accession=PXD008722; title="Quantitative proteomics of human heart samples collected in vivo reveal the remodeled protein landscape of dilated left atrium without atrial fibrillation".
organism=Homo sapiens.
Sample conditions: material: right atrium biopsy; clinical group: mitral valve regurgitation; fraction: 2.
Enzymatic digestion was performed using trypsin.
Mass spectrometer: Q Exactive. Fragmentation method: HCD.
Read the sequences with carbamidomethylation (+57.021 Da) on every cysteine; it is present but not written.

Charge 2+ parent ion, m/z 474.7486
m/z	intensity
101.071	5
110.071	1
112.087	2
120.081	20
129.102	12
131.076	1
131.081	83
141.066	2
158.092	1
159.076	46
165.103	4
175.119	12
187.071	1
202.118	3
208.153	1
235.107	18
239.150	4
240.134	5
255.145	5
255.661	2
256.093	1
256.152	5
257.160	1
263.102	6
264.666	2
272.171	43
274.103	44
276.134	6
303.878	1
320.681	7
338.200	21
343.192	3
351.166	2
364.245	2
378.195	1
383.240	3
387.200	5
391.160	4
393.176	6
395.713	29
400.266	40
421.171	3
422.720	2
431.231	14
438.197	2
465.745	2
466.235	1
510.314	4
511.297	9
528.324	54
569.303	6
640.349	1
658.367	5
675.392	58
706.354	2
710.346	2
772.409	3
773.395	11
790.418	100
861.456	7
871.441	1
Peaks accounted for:
* 175.12 = y1 +R
* 272.17 = y2 +P
* 400.27 = y3 +K
* 528.32 = y4 +Q
* 264.67 = y4++
* 675.39 = y5 +F
* 338.20 = y5++
* 790.42 = y6 +N[Deamidated]
* 395.71 = y6++
* 861.46 = y7 +A
* 431.23 = y7++
* 159.08 = b2 +SA
* 274.10 = b3 +N[Deamidated]
* 421.17 = b4 +F
* 158.09 = y1-NH3
* 255.15 = y2-NH3
* 383.24 = y3-NH3
* 510.31 = y4-H2O
* 511.30 = y4-NH3
* 256.15 = y4-NH3++
* 658.37 = y5-NH3
* 773.40 = y6-NH3
* 387.20 = y6-NH3++
* 422.72 = y7-NH3++
* 141.07 = b2-H2O
* 256.09 = b3-H2O
* 131.08 = a2
* 393.18 = a4
* 465.75 = p-H2O++
* 466.24 = p-NH3++
* 187.07 = int(AN[Deamidated])
* 235.11 = int(N[Deamidated]F-CO)
* 257.16 = int(QK)
* 263.10 = int(N[Deamidated]F)
* 276.13 = int(FQ)
* 391.16 = int(N[Deamidated]FQ)
* 101.07 = Q immonium
* 112.09 = R-NH3 immonium
* 120.08 = F immonium
Proposed sequence: SAN[Deamidated]FQKPR 0.99
Modified residues: deamidation on N3 | Formula: C41H65N13O13 | Calculated mass: 947.4825 Da | Precursor mass error: +0.2 ppm | Intensity explained: 91% | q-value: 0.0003 | Protein's organism: Homo sapiens | Neutral mass: 947.483 Da | Order not fixed by the main ion series: none